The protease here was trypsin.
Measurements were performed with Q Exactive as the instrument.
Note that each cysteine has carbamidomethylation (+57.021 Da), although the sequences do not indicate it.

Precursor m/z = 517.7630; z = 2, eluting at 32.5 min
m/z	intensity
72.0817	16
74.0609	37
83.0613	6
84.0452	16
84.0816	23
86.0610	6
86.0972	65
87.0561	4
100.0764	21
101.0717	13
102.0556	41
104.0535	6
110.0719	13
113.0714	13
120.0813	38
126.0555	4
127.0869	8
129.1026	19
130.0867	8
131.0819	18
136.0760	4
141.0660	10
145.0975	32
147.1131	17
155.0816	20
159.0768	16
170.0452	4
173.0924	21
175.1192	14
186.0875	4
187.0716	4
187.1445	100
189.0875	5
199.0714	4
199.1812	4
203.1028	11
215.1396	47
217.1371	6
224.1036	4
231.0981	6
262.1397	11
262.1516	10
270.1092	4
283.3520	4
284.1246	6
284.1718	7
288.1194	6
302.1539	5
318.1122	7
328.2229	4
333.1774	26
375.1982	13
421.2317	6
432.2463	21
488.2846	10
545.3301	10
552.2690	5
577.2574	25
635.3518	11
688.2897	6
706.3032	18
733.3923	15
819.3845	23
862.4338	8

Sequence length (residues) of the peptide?
10 residues.

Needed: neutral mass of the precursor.
1033.511 Da, obtained as 2 × (m/z − 1.00728).

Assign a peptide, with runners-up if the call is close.
ATEGMIVADK
Match confidence: confident

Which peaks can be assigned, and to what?
86.0972,imm. L/I
102.0556,imm. E
74.0609,imm. T
145.0975,a_2
333.1774,y_3
84.0816,imm. K-NH3
173.0924,b_2
432.2463,y_4
155.0816,b_2-H2O
129.1026,y_1-H2O
147.1131,y_1
84.0452,imm. E-H2O
72.0817,imm. V
733.3923,y_7
262.1397,y_2
545.3301,y_5
862.4338,y_8
130.0867,y_1-NH3
318.1122,internal-EGM
104.0535,imm. M
284.1246,b_3-H2O
288.1194,internal-TEG
302.1539,internal-GMI
270.1092,internal-TEG-H2O

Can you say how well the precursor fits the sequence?
0.0 ppm, based on a calculated m/z of 517.7630.

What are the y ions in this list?
y1, y2, y3, y4, y5, y7 and y8.

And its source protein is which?
proteasome endopeptidase complex (A0A8C4EYI3), residues 109 to 118 (not unique: other genes encoding it, 2).